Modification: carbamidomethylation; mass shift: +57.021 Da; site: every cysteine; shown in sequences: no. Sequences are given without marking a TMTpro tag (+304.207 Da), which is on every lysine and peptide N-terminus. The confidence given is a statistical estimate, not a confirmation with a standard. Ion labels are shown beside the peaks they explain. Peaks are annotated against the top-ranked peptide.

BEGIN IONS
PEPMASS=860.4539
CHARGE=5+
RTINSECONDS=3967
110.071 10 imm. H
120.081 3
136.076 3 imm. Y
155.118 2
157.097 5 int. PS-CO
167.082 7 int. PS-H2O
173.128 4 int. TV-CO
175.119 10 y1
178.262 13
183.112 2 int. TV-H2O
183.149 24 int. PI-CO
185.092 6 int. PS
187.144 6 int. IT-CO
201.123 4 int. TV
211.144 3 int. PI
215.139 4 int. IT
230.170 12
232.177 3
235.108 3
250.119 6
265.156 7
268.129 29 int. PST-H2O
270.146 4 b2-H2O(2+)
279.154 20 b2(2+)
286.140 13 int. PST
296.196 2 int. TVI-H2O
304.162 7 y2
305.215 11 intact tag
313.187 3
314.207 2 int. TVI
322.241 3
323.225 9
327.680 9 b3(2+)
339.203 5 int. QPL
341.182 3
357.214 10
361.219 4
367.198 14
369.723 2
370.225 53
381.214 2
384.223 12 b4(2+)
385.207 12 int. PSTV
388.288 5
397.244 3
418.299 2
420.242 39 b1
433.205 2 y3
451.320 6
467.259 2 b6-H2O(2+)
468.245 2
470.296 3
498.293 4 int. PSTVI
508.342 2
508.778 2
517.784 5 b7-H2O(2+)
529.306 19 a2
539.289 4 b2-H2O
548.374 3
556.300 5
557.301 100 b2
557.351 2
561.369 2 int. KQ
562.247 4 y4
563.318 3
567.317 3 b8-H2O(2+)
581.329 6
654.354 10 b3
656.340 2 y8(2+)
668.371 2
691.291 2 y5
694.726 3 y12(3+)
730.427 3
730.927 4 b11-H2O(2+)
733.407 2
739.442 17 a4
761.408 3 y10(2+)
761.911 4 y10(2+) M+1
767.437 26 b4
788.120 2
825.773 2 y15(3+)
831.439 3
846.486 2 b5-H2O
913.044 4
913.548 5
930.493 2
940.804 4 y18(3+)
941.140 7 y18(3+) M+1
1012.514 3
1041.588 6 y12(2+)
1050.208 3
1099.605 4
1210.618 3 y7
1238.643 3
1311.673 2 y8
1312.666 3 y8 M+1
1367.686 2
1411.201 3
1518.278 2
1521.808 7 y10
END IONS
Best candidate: DHPIPSTVITISEEYDDKQPLTSKEEEER
Certainty: 0.99
Theoretical neutral mass: 4297.2423 Da
Precursor error: -2.1 ppm
Share of listed intensity explained: 68%
Cleavages seen: 15 of 28
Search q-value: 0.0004
Source protein: Sodium/calcium exchanger 1 (Slc8a1, P70414)
Protein's organism: Mus musculus
Neutral mass: 4297.233 Da

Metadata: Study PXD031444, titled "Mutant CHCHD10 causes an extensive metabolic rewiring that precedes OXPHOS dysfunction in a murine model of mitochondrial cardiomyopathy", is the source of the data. Origin (species): Mus musculus. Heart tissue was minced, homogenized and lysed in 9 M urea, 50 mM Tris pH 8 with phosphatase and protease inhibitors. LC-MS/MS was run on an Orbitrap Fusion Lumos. Digestion enzyme: trypsin. The peptide ions were fragmented by HCD; the mass spectrometer was Orbitrap Fusion Lumos.